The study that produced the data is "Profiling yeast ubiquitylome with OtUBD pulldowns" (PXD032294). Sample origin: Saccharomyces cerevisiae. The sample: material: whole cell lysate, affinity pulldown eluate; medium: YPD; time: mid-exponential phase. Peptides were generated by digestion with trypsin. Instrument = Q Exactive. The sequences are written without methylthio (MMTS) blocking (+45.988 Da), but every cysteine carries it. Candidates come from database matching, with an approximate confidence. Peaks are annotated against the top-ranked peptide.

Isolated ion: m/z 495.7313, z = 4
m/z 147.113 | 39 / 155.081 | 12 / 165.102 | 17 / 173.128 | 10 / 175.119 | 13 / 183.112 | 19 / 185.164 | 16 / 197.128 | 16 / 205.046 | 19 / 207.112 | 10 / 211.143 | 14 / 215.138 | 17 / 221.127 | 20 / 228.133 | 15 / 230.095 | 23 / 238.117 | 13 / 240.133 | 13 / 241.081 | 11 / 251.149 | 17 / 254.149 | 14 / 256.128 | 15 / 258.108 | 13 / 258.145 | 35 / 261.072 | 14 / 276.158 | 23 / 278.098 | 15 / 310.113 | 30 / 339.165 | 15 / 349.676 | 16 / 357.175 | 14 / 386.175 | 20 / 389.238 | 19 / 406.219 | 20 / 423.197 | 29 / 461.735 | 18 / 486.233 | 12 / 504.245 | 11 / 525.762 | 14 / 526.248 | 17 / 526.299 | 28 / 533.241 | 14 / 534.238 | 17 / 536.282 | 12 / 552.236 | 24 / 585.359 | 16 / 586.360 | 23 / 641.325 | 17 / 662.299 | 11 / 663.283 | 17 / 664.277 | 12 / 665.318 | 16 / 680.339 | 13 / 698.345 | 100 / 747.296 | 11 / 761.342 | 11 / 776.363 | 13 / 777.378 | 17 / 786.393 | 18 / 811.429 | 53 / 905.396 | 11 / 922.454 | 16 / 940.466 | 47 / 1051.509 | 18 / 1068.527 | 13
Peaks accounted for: y6 = 698.345, y7 = 811.429, y8 = 940.466, y1 = 147.113, y2-H2O = 258.145, int. GDH = 310.113, int. LGDH = 423.197, y4 = 526.299, y2 = 276.158, y7++ = 406.219, y3 = 389.238, y14++ = 786.393, y8-H2O++ = 461.735, y9-NH3 = 1051.509, y5 = 641.325, y14-H2O++ = 777.378, int. HI = 251.149, y6++ = 349.676, y8-H2O = 922.454, int. CK = 278.098, int. PGT = 256.128, y9-H2O++ = 525.762, int. PGTT = 357.175, int. QE = 258.108, int. PGT-H2O = 238.117, y6-H2O = 680.339, y9 = 1068.527, int. PG = 155.081, b7-H2O = 747.296, int. PGTTF = 504.245
Match: MCKPGTTFQELGDHIEK
Confidence in the match: high
PTMs: only the fixed ones; Molecular formula: C84H134N22O27S3; Monoisotopic mass: 1978.8951 Da; Bonds covered: 10 of 16